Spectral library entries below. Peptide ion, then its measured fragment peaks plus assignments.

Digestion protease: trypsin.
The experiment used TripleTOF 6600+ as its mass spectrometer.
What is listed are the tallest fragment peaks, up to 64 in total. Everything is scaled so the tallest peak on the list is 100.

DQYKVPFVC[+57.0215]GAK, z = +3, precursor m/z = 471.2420
120.08/19
129.10/30 y1-H2O
133.06/15
147.12/11 y1
171.15/30
199.15/19
244.09/54 b2
256.17/15
275.17/11 y3
289.10/19 int C[+57.0215]GA
292.17/22
317.19/17
389.70/30 y7 2+
407.15/22 b3
435.20/56 y4
438.24/15
445.24/11
534.27/71 y5
535.26/28
585.33/4
632.29/15
634.32/40 b5
681.33/27 y6
721.43/34
738.48/11
743.43/48
744.45/15
778.39/100 y7
792.45/19
801.39/7
813.49/7
860.46/7
861.46/11
877.47/11 y8
877.52/5
878.43/11 b7
879.45/15
941.56/15
1088.52/3
1136.66/3
1168.59/3
1168.64/22 y10
1363.26/3
Reliability: 90%

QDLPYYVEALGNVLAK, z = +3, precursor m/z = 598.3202
129.10/6
130.09/8 y1-NH3
136.08/22 imm. Y
147.11/11 y1
157.06/6
219.15/6
229.12/6 int DL
300.16/14 int VEA
325.10/6
331.23/17 y3
333.19/6
357.18/6 b3
357.73/8 y7 2+
409.21/6
431.69/6
437.21/8 b4-NH3
440.22/6
475.21/14
504.74/17
540.27/11
601.37/100 y6
617.29/20 b5
652.30/20 int PYYVE
667.26/8
714.45/59 y7
735.35/11
752.35/11
762.36/14 b6-H2O
780.36/56 b6
785.49/53 y8
879.42/16 b7
914.54/67 y9
915.53/14
967.62/6
979.39/6
990.45/15 b8-H2O
1008.47/11 b8
1013.59/8 y10
1079.50/11 b9
1080.53/6
1302.64/2
1445.69/2 b13-NH3
1452.57/2
Reliability: 99%